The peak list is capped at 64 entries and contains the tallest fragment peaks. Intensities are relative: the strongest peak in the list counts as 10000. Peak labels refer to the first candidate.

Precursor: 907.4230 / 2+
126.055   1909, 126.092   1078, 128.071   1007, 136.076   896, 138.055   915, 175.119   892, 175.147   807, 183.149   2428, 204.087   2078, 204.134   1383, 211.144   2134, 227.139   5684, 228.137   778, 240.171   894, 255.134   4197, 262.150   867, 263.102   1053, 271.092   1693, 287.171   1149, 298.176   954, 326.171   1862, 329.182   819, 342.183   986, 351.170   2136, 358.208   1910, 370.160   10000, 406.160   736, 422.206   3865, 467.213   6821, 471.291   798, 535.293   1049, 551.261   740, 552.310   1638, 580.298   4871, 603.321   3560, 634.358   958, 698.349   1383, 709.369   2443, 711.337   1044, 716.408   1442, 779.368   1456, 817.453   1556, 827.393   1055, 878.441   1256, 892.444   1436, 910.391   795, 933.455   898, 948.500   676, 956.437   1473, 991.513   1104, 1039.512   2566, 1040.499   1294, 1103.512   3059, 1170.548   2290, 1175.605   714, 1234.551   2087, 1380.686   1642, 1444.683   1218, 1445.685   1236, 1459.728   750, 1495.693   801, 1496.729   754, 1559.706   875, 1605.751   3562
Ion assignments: 126.092: b1, 136.076: immonium Y, 183.149: internal PL-CO, 204.134: y2, 211.144: internal PL, 227.139: a2, 255.134: b2, 287.171: y3-CH4SO, 326.171: internal DPL, 342.183: internal PLM, 351.170: y3, 358.208: y4-CH4SO, 370.160: b3, 406.160: internal FEE, 422.206: y4, 467.213: b4, 471.291: y5-CH4SO, 535.293: y5, 580.298: b5, 634.358: y6-CH4SO, 698.349: y6, 711.337: b6, 827.393: y7, 892.444: y8-CH4SO, 956.437: y8, 1039.512: y9-CH4SO, 1103.512: y9, 1170.548: y10-CH4SO, 1234.551: y10, 1380.686: y12-CH4SO, 1444.683: y12, 1445.685: y12 iso1, 1559.706: y13
Peptide call: (+26.02)-VEDPLMFEEYIAM(+15.99)GK
Estimated confidence: highly likely, 90%
PTMs: an acetaldehyde adduct on the N-terminus and oxidation on M13
Calculated monoisotopic mass: 1812.8314 Da
Precursor error: +0.0 ppm
Share of listed intensity explained: 66%
Cleavages seen: 13 of 14
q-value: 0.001
Neutral mass: 1812.831 Da
Order not fixed by the main ion series: G14-K15

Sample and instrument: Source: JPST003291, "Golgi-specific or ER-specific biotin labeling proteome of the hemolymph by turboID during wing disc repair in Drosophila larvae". Species: Drosophila melanogaster. Peptides were produced with trypsin as the protease. Spectra were recorded on Q Exactive using HCD fragmentation.